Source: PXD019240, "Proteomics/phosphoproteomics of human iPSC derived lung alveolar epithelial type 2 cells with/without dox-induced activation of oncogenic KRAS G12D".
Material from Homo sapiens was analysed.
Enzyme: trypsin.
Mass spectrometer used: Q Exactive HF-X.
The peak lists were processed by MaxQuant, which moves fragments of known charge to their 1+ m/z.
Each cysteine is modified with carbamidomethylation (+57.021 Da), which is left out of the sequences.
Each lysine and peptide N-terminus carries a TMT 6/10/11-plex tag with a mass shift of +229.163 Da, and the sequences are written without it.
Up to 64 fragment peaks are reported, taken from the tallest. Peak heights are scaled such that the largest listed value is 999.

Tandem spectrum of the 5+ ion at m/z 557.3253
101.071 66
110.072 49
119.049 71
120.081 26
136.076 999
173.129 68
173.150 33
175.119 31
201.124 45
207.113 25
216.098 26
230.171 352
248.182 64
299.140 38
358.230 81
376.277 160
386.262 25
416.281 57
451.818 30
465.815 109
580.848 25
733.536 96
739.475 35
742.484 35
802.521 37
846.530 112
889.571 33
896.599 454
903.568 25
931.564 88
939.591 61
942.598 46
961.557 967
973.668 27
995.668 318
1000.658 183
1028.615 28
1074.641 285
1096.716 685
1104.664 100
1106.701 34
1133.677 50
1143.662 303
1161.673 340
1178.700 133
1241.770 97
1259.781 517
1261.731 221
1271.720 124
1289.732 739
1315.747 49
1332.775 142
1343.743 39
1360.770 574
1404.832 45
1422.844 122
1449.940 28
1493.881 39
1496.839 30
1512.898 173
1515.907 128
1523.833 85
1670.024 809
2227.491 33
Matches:
1. QMKDISQAYYTVYKK [99%]
Mods: only the fixed ones
Molecular formula: C117[13C]16H212N24[15N]4O33S
Theoretical neutral mass: 2781.5910 Da
Backbone bonds with an ion: 13 of 14
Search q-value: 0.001
Taxon: Homo sapiens
Neutral mass: 2781.590 Da
Order not fixed by the main ion series: M2-K3
Interpreted peaks: 101.071: Imm-Q | 136.076: Imm-Y | 173.129: internal IS-CO | 201.124: internal IS | 216.098: internal SQ | 230.171: cleaved tag | 358.230: b1 | 376.277: y1 | 733.536: y2 | 846.530: b3 | 896.599: y3 | 961.557: b4 | 995.668: y4 | 1074.641: b5 | 1096.716: y5 | 1133.677: a6 | 1143.662: b6-H2O | 1161.673: b6 | 1241.770: y6-H2O | 1259.781: y6 | 1261.731: a7 | 1271.720: b7-H2O | 1289.732: b7 | 1332.775: a8 | 1343.743: b8-NH3 | 1360.770: b8 | 1404.832: y7-H2O | 1422.844: y7 | 1493.881: y8 | 1523.833: b9